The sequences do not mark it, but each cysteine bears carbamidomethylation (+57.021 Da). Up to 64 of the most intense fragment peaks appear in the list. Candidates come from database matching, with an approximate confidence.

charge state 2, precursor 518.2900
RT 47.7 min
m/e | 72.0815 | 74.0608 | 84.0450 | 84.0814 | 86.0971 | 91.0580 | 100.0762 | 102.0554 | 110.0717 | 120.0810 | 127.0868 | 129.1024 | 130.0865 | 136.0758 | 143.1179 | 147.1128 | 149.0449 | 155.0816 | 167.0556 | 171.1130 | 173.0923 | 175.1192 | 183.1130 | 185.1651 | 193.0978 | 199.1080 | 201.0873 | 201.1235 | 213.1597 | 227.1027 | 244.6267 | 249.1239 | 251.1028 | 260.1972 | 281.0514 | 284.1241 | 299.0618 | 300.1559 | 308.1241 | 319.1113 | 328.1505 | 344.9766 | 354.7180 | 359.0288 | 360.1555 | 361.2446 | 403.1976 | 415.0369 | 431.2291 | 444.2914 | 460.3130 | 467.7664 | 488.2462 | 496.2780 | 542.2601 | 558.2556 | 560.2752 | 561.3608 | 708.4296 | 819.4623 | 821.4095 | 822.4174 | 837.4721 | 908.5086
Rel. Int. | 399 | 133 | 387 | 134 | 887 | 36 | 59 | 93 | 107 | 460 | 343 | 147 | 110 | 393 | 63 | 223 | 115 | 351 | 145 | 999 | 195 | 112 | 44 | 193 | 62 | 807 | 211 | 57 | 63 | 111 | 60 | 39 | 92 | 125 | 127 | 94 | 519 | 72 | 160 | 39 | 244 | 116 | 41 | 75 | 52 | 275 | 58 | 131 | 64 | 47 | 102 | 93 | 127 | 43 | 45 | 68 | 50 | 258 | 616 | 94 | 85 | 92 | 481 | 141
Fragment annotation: y1 +K 147.1128, y2 +L 260.1972, y3 +T 361.2446, y4 +V 460.3130, y5 +T 561.3608, y6 +F 708.4296, y6++ 354.7180, y7 +E 837.4721, y8 +A 908.5086, b2 +[Delta:H(2)C(2)]-TA 199.1080, b3 +E 328.1505, y1-H2O 129.1024, y1-NH3 130.0865, y7-H2O 819.4623, b5-H2O 558.2556, a1 100.0762, a2 171.1130, a3 300.1559, int AE-CO 173.0923, int TV-H2O 183.1130, int AE 201.0873, int TV 201.1235, int FT 249.1239, imm V 72.0815, imm T 74.0608, imm E-H2O 84.0450, imm K-NH3 84.0814, imm L/I 86.0971, imm E 102.0554, imm F 120.0810
Top hit: [Delta:H(2)C(2)]-TAEFTVTLK [moderate, 70%]
Observed mass: 1034.565 Da

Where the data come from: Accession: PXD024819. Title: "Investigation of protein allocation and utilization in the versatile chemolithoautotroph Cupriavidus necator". The material is from Cupriavidus necator H16. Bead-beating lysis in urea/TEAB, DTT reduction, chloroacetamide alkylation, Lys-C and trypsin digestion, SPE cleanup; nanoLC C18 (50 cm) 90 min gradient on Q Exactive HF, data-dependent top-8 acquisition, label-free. Experimental condition: strain: H16 (DSM 428); genome: GCA_000009285.2; material: whole cells; setting: chemostat steady state; medium: minimal medium, ammonium limitation (fructose carbon source); dilution rate: 0.25 per hour. The digest was prepared with trypsin. Mass spectrometer: Q Exactive HF. Fragmentation method: HCD.